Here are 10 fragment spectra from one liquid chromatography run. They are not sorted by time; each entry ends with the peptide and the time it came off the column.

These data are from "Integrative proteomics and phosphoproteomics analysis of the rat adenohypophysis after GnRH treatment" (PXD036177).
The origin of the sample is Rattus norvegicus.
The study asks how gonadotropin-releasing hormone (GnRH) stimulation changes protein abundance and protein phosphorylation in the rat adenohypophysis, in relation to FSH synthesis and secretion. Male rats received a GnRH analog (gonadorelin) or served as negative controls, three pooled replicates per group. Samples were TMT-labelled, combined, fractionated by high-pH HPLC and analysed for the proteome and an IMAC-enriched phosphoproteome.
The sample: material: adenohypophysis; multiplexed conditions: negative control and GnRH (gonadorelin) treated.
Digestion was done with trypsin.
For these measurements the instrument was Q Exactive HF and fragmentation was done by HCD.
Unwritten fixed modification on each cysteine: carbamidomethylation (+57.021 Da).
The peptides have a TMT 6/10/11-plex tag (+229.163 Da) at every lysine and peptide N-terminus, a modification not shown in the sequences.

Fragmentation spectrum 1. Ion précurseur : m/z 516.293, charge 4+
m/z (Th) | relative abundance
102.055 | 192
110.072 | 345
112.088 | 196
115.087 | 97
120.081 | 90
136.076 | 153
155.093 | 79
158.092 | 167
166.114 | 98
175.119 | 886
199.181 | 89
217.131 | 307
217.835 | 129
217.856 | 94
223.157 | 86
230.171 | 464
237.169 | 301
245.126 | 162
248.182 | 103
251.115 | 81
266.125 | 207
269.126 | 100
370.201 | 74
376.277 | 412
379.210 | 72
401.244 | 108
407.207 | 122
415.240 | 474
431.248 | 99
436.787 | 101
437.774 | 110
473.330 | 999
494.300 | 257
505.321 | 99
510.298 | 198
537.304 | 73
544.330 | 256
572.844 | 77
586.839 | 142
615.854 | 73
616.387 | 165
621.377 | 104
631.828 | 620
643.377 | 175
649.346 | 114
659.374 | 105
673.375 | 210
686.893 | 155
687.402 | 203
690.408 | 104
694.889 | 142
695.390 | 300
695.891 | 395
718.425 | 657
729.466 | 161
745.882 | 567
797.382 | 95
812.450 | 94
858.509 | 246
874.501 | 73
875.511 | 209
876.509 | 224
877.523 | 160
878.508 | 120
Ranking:
#1 EKGVDCDIDVPK [99%]
What each peak is: 102.055 is imm. E, 230.171 is intact tag, 237.169 is y(2)^2, 376.277 is y(1), 436.787 is b(4)^2, 473.330 is y(2), 494.300 is b(5)^2, 631.828 is b(7)^2, 745.882 is b(9)^2
Another precursor seems to contribute: SGGIERPFVLSR (3+), giving 175.119 is y(1), 431.248 is b(3), 544.330 is b(4), 621.377 is y(5), 673.375 is b(5), 718.425 is y(6)
Elution time: 31.0 minutes

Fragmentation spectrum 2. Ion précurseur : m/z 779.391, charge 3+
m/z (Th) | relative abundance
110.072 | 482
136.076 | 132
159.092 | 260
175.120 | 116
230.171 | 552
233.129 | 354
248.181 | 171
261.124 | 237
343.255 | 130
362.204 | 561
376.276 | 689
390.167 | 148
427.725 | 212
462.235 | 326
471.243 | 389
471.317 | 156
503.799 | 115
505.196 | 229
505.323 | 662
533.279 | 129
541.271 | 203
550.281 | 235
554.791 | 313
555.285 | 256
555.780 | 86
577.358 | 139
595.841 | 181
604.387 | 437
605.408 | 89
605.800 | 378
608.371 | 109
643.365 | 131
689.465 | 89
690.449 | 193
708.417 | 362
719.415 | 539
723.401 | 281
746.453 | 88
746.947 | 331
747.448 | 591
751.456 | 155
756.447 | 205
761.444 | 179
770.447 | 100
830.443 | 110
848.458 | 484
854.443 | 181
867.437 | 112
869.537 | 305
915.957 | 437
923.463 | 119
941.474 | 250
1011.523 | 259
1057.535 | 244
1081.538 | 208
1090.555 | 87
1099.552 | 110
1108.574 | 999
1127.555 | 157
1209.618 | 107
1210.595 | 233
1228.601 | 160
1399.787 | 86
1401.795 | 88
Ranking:
#1 LQHDMSWTPYEDVEK [99%]
What each peak is: 110.072 is imm. H, 136.076 is imm. Y, 159.092 is imm. W, 230.171 is intact tag, 233.129 is internal PY-28, 261.124 is internal PY, 343.255 is b(1), 362.204 is b(4)^2, 376.276 is y(1), 390.167 is internal PYE, 427.725 is b(5)^2, 462.235 is b(6)-18^2, 471.243 is b(6)^2, 471.317 is b(2), 505.196 is internal PYED, 505.323 is y(2), 554.791 is y(7)^2, 604.387 is y(3), 605.800 is b(8)-18^2, 608.371 is b(3), 719.415 is y(4), 723.401 is b(4), 830.443 is y(5)-18, 848.458 is y(5), 854.443 is b(5), 923.463 is b(6)-18, 941.474 is b(6), 1011.523 is y(6), 1090.555 is y(7)-18, 1099.552 is a(7), 1108.574 is y(7), 1127.555 is b(7), 1209.618 is y(8), 1210.595 is b(8)-18, 1228.601 is b(8)
Elution time: 41.8 minutes

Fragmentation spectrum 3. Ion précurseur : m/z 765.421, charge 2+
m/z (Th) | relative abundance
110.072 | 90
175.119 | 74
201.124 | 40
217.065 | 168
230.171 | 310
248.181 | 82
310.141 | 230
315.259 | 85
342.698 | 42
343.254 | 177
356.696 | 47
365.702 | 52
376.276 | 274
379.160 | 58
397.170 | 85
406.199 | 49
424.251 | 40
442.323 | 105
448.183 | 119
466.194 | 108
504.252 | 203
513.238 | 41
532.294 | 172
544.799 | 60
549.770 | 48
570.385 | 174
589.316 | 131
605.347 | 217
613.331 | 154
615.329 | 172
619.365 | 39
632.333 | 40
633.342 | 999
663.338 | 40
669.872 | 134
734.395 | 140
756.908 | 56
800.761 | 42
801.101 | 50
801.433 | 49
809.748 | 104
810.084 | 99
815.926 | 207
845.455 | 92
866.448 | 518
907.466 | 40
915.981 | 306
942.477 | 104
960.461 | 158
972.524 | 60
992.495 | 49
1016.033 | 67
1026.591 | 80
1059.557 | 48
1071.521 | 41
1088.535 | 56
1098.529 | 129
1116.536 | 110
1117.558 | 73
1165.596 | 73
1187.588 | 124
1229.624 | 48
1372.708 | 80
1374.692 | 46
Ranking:
#1 IVQPMIDQSNR [99%]
What each peak is: 175.119 is y(1), 230.171 is intact tag, 310.141 is y(5)^2, 315.259 is a(1), 343.254 is b(1), 442.323 is b(2), 504.252 is y(4), 570.385 is b(3), 756.908 is prec-17^2, 960.461 is y(8), 1026.591 is b(7), 1088.535 is y(9), 1187.588 is y(10)
Another precursor seems to contribute: STGGTPPDSSLVTYELHSRPEQDK (4+), giving 376.276 is y(1), 532.294 is b(4), 619.365 is y(3), 633.342 is b(5), 845.455 is y(5), 942.477 is b(8), 1116.536 is b(10), 1229.624 is b(11)
Elution time: 33.1 minutes

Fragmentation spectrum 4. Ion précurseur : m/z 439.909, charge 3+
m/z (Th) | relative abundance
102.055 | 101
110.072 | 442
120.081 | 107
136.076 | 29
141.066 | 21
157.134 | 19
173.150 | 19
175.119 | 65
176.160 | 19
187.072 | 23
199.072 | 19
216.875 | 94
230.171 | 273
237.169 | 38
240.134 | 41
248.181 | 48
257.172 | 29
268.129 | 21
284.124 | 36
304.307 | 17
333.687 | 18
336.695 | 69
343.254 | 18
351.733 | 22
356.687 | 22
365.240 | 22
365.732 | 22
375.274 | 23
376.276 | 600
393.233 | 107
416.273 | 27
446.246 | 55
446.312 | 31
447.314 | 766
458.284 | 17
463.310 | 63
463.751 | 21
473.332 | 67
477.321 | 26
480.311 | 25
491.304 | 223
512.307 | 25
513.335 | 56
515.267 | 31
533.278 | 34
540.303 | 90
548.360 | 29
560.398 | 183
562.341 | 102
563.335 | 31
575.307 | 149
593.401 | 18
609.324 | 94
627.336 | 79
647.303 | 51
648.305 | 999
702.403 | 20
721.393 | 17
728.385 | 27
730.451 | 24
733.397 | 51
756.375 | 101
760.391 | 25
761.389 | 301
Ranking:
#1 YFSEADK [98%]
What each peak is: 102.055 is imm. E, 120.081 is imm. F, 136.076 is imm. Y, 230.171 is intact tag, 365.240 is a(1), 376.276 is y(1), 393.233 is b(1), 491.304 is y(2), 512.307 is a(2), 540.303 is b(2), 562.341 is y(3), 609.324 is b(3)-18, 627.336 is b(3), 728.385 is a(4), 756.375 is b(4), 761.389 is y(5)-17
Elution time: 29.2 minutes

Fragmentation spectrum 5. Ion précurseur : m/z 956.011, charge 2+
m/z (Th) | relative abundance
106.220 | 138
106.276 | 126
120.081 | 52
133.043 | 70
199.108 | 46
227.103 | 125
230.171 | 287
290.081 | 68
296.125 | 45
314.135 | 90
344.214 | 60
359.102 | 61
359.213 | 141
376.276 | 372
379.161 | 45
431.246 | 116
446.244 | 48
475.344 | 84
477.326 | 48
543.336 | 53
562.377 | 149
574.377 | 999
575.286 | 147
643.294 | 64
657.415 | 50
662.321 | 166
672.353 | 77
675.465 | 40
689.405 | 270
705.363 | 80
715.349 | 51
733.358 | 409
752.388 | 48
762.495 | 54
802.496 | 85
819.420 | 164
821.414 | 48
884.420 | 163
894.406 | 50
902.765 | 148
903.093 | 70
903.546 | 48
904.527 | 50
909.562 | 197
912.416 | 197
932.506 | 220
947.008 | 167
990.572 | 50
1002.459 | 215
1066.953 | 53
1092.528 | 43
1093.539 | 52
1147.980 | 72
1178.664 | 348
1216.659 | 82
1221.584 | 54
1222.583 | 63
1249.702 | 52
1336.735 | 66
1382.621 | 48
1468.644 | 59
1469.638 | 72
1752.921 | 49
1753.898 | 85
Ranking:
#1 ESESAPGDFSLSVK [99%]
What each peak is: 120.081 is imm. F, 230.171 is intact tag, 359.213 is b(1), 376.276 is y(1), 446.244 is b(2), 475.344 is y(2), 562.377 is y(3), 575.286 is b(3), 662.321 is b(4), 675.465 is y(4), 705.363 is a(5), 715.349 is b(5)-18, 733.358 is b(5), 762.495 is y(5), 909.562 is y(6), 947.008 is prec-18^2, 1002.459 is b(8), 1178.664 is y(9), 1249.702 is y(10), 1336.735 is y(11)
Elution time: 40.2 minutes

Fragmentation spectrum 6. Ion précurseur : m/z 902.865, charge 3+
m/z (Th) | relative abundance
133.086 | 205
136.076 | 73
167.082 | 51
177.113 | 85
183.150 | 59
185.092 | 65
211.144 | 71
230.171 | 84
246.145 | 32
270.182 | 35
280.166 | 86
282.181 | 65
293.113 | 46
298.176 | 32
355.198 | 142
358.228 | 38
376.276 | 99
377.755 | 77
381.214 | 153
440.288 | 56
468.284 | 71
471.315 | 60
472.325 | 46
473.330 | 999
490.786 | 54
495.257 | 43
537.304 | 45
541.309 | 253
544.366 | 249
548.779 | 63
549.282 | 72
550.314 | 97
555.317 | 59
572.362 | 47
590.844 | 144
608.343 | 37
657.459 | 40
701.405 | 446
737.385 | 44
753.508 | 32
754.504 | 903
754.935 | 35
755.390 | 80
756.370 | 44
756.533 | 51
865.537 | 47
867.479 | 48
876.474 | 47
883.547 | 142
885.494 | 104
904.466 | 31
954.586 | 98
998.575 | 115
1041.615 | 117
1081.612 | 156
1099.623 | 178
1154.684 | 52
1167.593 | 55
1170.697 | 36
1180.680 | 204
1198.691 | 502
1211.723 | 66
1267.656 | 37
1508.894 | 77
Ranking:
#1 QITEPSITVPSIGLSAEPLAPK [99%]
What each peak is: 167.082 is internal PS-18, 183.150 is internal PL-28, 185.092 is internal PS, 211.144 is internal PL, 230.171 is intact tag, 280.166 is internal PSI-18, 282.181 is internal PLA, 298.176 is internal PSI, 355.198 is internal PSIG, 358.228 is b(1), 376.276 is y(1), 377.755 is y(5)^2, 468.284 is internal PSIGL, 471.315 is b(2), 473.330 is y(2), 544.366 is y(3), 555.317 is internal PSIGLS, 572.362 is b(3), 701.405 is b(4), 754.504 is y(5), 865.537 is y(6)-18, 867.479 is b(6)-18, 883.547 is y(6), 885.494 is b(6), 954.586 is y(7), 998.575 is b(7), 1041.615 is y(8), 1081.612 is b(8)-18, 1099.623 is b(8), 1170.697 is a(9), 1180.680 is b(9)-18, 1198.691 is b(9), 1211.723 is y(10), 1508.894 is y(13)
Elution time: 49.6 minutes

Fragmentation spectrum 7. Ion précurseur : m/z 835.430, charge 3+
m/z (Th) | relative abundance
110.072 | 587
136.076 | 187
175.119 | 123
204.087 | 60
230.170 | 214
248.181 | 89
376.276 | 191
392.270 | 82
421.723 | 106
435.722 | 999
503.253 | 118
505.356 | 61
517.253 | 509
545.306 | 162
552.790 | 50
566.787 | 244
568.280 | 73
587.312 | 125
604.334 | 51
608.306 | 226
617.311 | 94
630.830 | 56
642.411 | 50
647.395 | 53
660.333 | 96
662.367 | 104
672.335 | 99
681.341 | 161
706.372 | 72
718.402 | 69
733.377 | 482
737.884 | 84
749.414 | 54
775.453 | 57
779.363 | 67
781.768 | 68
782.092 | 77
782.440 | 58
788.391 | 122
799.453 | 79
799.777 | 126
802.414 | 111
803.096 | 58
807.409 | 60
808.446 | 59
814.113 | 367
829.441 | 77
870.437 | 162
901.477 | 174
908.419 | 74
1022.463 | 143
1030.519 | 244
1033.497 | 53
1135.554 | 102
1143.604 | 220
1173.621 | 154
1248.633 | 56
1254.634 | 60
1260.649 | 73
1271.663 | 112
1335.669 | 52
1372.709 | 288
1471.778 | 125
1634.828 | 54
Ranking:
#1 AAMTEHYVTQLELQDLQER [99%]
What each peak is: 110.072 is imm. H, 136.076 is imm. Y, 175.119 is y(1), 230.170 is intact tag, 435.722 is b(6)^2, 517.253 is b(7)^2, 545.306 is y(4), 566.787 is b(8)^2, 604.334 is b(4), 608.306 is b(9)-18^2, 617.311 is b(9)^2, 660.333 is y(5), 672.335 is b(10)-18^2, 681.341 is b(10)^2, 733.377 is b(5), 737.884 is b(11)^2, 788.391 is y(6), 870.437 is b(6), 901.477 is y(7), 1030.519 is y(8), 1033.497 is b(7), 1143.604 is y(9), 1254.634 is y(10)-17, 1271.663 is y(10), 1372.709 is y(11), 1471.778 is y(12)
Elution time: 44.3 minutes

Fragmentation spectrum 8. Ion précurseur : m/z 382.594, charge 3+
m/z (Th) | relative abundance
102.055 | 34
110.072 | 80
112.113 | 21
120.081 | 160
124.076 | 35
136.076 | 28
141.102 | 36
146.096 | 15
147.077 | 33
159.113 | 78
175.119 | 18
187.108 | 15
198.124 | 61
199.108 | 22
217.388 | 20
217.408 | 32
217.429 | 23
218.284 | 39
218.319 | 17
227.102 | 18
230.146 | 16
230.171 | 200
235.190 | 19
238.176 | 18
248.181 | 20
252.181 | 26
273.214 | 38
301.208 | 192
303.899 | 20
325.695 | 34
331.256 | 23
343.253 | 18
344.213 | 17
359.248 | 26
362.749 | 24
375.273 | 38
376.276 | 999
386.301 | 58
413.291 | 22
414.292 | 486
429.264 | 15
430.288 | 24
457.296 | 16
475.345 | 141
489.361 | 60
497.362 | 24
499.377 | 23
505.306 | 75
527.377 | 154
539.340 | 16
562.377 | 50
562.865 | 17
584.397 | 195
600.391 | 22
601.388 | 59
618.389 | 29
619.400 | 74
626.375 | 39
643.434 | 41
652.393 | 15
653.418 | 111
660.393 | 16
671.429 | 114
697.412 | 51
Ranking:
#1 ALLGSVK [99%]
What each peak is: 159.113 is internal SV-28, 187.108 is internal SV, 230.171 is intact tag, 238.176 is y(2)^2, 273.214 is a(1), 301.208 is b(1), 359.248 is y(1)-17, 376.276 is y(1), 386.301 is a(2), 414.292 is b(2), 475.345 is y(2), 499.377 is a(3), 527.377 is b(3), 562.377 is y(3), 584.397 is b(4), 601.388 is y(4)-18, 619.400 is y(4), 643.434 is a(5), 653.418 is b(5)-18, 671.429 is b(5)
Elution time: 36.5 minutes

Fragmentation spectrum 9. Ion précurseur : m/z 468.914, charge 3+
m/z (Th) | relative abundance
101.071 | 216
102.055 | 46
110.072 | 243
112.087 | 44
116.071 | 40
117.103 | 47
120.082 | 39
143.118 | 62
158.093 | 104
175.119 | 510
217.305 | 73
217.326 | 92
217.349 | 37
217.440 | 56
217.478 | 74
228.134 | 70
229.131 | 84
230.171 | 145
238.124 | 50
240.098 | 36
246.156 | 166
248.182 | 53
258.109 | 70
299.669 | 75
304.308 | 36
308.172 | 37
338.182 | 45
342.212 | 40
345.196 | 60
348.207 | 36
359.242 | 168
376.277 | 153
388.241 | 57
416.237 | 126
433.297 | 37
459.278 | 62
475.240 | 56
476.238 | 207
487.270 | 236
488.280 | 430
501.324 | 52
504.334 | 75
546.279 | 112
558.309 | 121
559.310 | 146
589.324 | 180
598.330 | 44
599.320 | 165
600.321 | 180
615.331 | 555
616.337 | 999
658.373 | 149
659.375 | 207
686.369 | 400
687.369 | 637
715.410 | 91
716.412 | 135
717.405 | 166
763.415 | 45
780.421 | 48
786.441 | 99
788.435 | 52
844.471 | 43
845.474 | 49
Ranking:
#1 DMLQAAAHYR [99%]
What each peak is: 101.071 is imm. Q, 110.072 is imm. H, 112.087 is imm. R-17, 158.093 is y(1)-17, 175.119 is y(1), 230.171 is intact tag, 238.124 is y(3)^2, 338.182 is y(2), 345.196 is b(1), 475.240 is y(3), 476.238 is b(2), 546.279 is y(4), 589.324 is b(3)
Another precursor seems to contribute: GEAAGAVQELAR (3+), giving 246.156 is y(2), 359.242 is y(3), 416.237 is b(2), 487.270 is b(3), 488.280 is y(4), 558.309 is b(4), 615.331 is b(5), 686.369 is b(6), 715.410 is y(6)
Elution time: 28.1 minutes

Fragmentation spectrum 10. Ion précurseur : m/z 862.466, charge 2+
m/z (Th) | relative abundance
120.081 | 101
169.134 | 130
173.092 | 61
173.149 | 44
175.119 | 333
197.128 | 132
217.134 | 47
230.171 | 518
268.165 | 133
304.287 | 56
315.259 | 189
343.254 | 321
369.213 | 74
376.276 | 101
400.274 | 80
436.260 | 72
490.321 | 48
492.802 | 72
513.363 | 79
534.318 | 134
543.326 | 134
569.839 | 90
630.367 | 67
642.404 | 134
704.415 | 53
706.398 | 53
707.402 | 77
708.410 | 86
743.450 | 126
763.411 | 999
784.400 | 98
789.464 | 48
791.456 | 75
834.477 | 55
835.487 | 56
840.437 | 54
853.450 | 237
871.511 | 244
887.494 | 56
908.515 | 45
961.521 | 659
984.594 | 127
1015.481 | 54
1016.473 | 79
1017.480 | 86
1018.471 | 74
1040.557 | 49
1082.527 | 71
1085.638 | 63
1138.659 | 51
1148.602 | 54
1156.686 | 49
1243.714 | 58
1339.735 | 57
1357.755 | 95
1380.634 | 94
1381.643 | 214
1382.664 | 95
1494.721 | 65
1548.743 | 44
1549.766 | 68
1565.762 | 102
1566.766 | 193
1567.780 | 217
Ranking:
#1 LGLEFGDPASSVFR [99%]
What each peak is: 120.081 is imm. F, 175.119 is y(1), 230.171 is intact tag, 315.259 is a(1), 343.254 is b(1), 400.274 is b(2), 513.363 is b(3), 642.404 is b(4), 763.411 is y(7), 961.521 is b(7), 1040.557 is b(8)-18, 1082.527 is y(10)
Elution time: 49.3 minutes